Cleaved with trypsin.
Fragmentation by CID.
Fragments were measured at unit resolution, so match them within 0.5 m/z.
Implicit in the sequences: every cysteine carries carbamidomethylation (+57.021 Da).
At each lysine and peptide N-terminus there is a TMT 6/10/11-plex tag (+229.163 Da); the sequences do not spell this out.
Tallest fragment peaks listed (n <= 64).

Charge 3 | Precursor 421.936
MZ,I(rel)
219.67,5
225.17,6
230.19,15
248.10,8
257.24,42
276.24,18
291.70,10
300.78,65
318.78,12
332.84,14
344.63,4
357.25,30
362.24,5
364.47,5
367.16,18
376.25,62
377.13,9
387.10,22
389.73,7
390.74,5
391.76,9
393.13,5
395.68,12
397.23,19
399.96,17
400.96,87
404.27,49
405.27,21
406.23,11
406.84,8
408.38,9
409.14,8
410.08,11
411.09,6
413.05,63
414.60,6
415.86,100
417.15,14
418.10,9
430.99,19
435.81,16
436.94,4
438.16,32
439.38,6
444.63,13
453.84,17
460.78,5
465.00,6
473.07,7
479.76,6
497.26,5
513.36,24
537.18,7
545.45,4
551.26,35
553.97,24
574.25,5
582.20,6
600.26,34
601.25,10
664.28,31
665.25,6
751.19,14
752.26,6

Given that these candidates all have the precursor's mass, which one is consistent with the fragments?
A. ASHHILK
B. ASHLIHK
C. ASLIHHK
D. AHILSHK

Chosen: D (AHILSHK). Matching the b and y ions to the spectrum gives 3 for A, 6 for B, 6 for C and 14 for D.

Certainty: 99%
Labelled peaks:
- y2++, 257.24
- b3++ or y5+++, 276.24
- y3++, 300.78
- b4++, 332.84
- y4++, 357.25
- b5-H2O++, 367.16
- y1 or b5++, 376.25
- a2, 410.08
- precursor-H2O+++, 415.86
- b6-H2O++, 435.81
- b2, 438.16
- b6++, 444.63
- y2, 513.36
- b3, 551.26
- y3-H2O, 582.20
- y3, 600.26
- y3 isotope, 601.25
- b4, 664.28
- b4 isotope, 665.25
- b5, 751.19
- b5 isotope, 752.26